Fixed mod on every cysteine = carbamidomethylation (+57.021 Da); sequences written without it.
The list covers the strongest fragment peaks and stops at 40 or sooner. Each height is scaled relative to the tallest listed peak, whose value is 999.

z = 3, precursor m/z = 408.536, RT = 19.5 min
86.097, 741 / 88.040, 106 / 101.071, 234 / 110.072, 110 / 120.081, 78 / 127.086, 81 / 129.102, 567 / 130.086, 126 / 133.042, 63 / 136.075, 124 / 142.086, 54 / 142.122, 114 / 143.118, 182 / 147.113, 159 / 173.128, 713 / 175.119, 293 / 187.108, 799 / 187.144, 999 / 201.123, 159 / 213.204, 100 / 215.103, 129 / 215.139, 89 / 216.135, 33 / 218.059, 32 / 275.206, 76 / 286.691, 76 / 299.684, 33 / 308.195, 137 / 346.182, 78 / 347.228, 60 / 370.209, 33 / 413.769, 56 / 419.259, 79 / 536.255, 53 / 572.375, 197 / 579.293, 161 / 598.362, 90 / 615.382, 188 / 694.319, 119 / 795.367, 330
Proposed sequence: TIDVTDCGSKK
Assignment confidence: 0.99
Formula: C49H86N14O20S
Matched intensity: 46%
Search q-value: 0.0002
Protein: Ferric-chelate reductase 1 (DPMN_083822, A0A9D3Y9H5)
Protein positions: 195-205
Species: Dreissena polymorpha
Precursor neutral mass: 1222.586 Da
Fragment annotation:
86.097, 741 [immonium L/I] / 88.040, 106 [immonium D] / 101.071, 234 [unknown] / 110.072, 110 [unknown] / 120.081, 78 [unknown] / 127.086, 81 [unknown] / 129.102, 567 [y_1-H2O] / 130.086, 126 [y_1-NH3] / 133.042, 63 [immonium C(cam)] / 136.075, 124 [unknown] / 142.086, 54 [unknown] / 142.122, 114 [unknown] / 143.118, 182 [unknown] / 147.113, 159 [y_1] / 173.128, 713 [unknown] / 175.119, 293 [unknown] / 187.108, 799 [unknown] / 187.144, 999 [a_2] / 201.123, 159 [unknown] / 213.204, 100 [unknown] / 215.103, 129 [unknown] / 215.139, 89 [b_2] / 216.135, 33 [unknown] / 218.059, 32 [unknown] / 275.206, 76 [y_2] / 286.691, 76 [unknown] / 299.684, 33 [unknown] / 308.195, 137 [unknown] / 346.182, 78 [unknown] / 347.228, 60 [unknown] / 370.209, 33 [unknown] / 413.769, 56 [unknown] / 419.259, 79 [y_4] / 536.255, 53 [unknown] / 572.375, 197 [unknown] / 579.293, 161 [y_5] / 598.362, 90 [unknown] / 615.382, 188 [unknown] / 694.319, 119 [y_6] / 795.367, 330 [y_7]

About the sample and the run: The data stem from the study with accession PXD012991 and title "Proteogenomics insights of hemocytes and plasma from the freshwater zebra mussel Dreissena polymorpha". Sample species: Dreissena polymorpha. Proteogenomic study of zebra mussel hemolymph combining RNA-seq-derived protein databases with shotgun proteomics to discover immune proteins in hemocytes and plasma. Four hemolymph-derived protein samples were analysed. Protein cleavage by trypsin. Acquisition instrument: Q Exactive.